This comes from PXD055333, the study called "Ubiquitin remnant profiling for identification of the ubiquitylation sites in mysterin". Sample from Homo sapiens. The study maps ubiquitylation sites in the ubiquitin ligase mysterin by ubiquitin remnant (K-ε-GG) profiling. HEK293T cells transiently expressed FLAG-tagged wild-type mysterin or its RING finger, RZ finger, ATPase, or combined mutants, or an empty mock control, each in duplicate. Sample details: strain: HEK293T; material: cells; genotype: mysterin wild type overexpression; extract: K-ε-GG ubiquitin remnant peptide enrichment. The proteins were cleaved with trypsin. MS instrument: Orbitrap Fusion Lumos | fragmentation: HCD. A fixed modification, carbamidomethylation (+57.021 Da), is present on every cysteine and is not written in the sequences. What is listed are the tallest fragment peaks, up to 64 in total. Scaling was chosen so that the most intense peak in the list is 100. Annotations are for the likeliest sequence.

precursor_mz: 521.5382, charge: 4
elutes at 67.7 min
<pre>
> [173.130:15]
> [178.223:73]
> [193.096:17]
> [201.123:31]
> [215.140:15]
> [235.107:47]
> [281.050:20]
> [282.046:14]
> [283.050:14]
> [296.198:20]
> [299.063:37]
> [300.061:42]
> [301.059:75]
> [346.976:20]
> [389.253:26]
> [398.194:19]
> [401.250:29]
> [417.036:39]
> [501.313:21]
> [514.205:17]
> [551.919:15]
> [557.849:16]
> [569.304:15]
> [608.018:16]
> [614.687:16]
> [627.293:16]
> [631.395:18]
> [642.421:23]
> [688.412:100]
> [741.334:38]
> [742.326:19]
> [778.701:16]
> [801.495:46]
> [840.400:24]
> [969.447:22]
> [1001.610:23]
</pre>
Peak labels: 389.25 is y(2) +K[GG]K | 631.40 is y(3) +K[GG] | 688.41 is y(4) +G | 801.50 is y(5) +L | 401.25 is y(5)(2+) | 1001.61 is y(7) +SL | 501.31 is y(7)(2+) | 557.85 is y(8)(2+) +L | 514.21 is b(4) | 627.29 is b(5) +I | 741.33 is b(6) +N | 840.40 is b(7) +V | 969.45 is b(8) +E | 235.11 is a(2) | 173.13 is internal-LS-CO | 201.12 is internal-LS
Candidates, best first:
#1 DFNHINVELSLLGK[GG]K[GG]K 0.90
Formula: C92H151N27O28 | Calculated monoisotopic mass: 2082.1222 Da | Matched intensity: 48%